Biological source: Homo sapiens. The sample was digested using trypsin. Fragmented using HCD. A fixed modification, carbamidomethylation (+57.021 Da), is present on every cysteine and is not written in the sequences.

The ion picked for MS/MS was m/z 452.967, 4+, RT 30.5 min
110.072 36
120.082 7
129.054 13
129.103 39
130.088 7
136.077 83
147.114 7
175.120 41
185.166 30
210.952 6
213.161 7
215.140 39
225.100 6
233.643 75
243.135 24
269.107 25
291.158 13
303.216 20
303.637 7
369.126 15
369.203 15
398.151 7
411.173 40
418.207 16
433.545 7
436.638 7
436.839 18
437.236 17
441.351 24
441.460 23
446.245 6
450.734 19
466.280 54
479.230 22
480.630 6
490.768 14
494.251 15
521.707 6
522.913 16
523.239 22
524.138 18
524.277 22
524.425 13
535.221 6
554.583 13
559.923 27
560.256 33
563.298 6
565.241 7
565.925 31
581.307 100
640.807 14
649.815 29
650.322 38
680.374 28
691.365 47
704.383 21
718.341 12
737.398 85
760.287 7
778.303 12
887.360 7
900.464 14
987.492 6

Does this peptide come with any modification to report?
Nope.

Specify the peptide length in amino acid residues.
15 amino acid residues.

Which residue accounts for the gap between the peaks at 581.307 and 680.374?
The residue matching the gap of 99.067 is valine (V), residue mass 99.068.

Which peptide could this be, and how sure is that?
LEMHHSSSYGVDYKR
Assignment confidence: 99%
Competing matches: -

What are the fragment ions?
175.120,y1
303.216,y2
466.280,y3
233.643,y3++
581.307,y4
291.158,y4++
680.374,y5
737.398,y6
369.203,y6++
900.464,y7
450.734,y7++
987.492,y8
494.251,y8++
649.815,y11++
433.545,y11+++
718.341,y12++
479.230,y12+++
522.913,y13+++
565.925,y14+++
243.135,b2
565.241,b10++
563.298,y4-H2O
640.807,y11-H2O++
215.140,a2
225.100,int(HS)
269.107,int(MH)
398.151,int(EMH)
110.072,immonium H
136.077,immonium Y
650.322,y11++ iso1

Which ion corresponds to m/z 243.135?
The peak at m/z 243.135 belongs to b2, i.e. the first 2 residues (LE), charge 1+.

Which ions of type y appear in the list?
y1, y2, y3, y4, y5, y6, y7, y8, y11, y12, y13 and y14.

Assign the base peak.
Identity of m/z 581.307: y4 - the last 4 residues (DYKR), charge 1+.

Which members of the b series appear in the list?
b2 and b10.